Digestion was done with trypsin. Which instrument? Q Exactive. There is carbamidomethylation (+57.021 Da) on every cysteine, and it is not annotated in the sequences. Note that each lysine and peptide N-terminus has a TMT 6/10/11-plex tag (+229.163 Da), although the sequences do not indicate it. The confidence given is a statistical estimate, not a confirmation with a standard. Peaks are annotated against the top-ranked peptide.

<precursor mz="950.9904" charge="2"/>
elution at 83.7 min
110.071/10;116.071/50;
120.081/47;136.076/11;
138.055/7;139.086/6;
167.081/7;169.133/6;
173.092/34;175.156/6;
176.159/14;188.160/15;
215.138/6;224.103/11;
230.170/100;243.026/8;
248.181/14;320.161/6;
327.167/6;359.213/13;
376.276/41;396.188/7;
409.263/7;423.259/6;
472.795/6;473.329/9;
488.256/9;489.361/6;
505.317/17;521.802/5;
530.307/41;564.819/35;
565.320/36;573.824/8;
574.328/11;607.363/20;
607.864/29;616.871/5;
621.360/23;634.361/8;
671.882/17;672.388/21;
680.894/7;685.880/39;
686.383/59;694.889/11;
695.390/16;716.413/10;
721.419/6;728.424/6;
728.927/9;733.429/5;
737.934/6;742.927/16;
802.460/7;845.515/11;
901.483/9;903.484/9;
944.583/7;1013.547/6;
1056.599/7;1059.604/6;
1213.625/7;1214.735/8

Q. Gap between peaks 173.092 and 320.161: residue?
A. The interval measures 147.069 and matches phenylalanine (F), residue mass 147.068.

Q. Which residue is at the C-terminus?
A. Proline, P.

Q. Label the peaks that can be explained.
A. 116.07 -> y1 | 120.08 -> imm. F | 173.09 -> y2 | 230.17 -> intact tag | 320.16 -> y3 | 359.21 -> b1 | 488.26 -> b2 | 564.82 -> b6-H3PO4^2 | 565.32 -> b6-H3PO4^2 iso1 | 621.36 -> b7-H3PO4^2 | 685.88 -> b8-H3PO4^2 | 686.38 -> b8-H3PO4^2 iso1 | 845.52 -> b3 | 944.58 -> b4 | 1059.60 -> b5

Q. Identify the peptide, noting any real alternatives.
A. {"EEKVDS(+79.97)IELFGP": "near certain"}

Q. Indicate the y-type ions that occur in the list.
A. y1, y2 and y3.

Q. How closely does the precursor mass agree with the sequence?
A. Calculated m/z 950.9891 implies an error of +1.4 ppm.

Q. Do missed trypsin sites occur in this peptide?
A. Total missed: 1 (after K3).

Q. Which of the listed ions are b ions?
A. b1, b2, b3, b4 and b5.